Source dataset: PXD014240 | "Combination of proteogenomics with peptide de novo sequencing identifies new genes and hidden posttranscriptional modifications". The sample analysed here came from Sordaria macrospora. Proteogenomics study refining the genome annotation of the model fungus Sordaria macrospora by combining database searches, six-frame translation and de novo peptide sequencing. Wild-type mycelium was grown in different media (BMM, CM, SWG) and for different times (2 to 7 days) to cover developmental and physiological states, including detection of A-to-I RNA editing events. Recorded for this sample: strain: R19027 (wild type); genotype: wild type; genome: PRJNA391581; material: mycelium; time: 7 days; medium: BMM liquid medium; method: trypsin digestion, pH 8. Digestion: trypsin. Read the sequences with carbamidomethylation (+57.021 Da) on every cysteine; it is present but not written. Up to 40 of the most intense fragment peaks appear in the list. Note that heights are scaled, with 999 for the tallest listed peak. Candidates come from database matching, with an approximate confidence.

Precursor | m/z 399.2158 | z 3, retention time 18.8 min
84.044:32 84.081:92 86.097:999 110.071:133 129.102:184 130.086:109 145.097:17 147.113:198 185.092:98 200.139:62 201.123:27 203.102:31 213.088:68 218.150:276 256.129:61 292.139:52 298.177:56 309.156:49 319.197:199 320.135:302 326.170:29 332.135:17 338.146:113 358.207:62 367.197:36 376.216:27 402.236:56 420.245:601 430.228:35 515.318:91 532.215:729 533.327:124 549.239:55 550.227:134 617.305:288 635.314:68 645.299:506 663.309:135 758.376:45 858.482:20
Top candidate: EAHPDILTTAK, 99%
Modified residues: none
Chemical formula: C52H86N14O18
Theoretical neutral mass: 1194.6245 Da
Mass error: +0.9 ppm
Intensity explained: 88%
Bond coverage: 7 of 10
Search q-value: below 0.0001
Protein match: acetylornithine transaminase (SMACR_04149, A0A8S8ZNZ3)
Residues: 298-308
Precursor neutral mass: 1194.626 Da
Peak labels: Imm-E-H2O (84.044), Imm-K-NH3 (84.081), Imm-L/I (86.097), Imm-H (110.071), y1-H2O (129.102), y1-NH3 (130.086), y1 (147.113), int(PD-CO) (185.092), y2-H2O (200.139), y2-NH3 (201.123), int(TT) (203.102), int(PD) (213.088), y2 (218.150), y3 (319.197), b3-H2O (320.135), int(PDI) (326.170), b3 (338.146), y4-H2O (402.236), y4 (420.245), y5-H2O (515.318), b5-H2O (532.215), y5 (533.327), b5 (550.227), a6 (635.314), b6-H2O (645.299), b6 (663.309), b7-H2O (758.376)